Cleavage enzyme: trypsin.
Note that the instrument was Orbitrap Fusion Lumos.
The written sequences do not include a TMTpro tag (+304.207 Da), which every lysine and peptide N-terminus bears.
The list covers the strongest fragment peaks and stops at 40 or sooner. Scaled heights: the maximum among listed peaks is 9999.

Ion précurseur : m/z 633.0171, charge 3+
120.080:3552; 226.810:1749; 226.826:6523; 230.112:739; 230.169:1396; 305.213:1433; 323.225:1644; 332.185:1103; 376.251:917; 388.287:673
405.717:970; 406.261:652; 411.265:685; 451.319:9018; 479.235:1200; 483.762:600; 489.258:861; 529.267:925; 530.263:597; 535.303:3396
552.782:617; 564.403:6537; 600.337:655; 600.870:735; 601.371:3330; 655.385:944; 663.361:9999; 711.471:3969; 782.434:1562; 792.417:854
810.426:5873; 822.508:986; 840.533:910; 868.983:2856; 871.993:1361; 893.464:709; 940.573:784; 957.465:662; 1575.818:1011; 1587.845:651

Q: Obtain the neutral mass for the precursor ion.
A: The calculation (m/z − 1.00728) × 3 returns 1896.029 Da.

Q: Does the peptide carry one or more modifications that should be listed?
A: Yes. Present: oxidation on M5.

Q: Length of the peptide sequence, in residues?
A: 10 residues.

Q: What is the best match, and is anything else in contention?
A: TEQFM[+15.9949]TQFLK (near certain, 99%)

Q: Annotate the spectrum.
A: 451.319 -> y1 | 564.403 -> y2 | 711.471 -> y3 | 940.573 -> y5 | 406.261 -> b1 | 535.303 -> b2 | 663.361 -> b3 | 810.426 -> b4 | 957.465 -> b5 | 822.508 -> y4-NH3 | 792.417 -> b4-H2O | 893.464 -> b5-CH4SO | 782.434 -> a4 | 230.112 -> internal-TQ | 120.080 -> F immonium | 305.213 -> cleaved tag

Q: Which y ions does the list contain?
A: y1, y2, y3 and y5.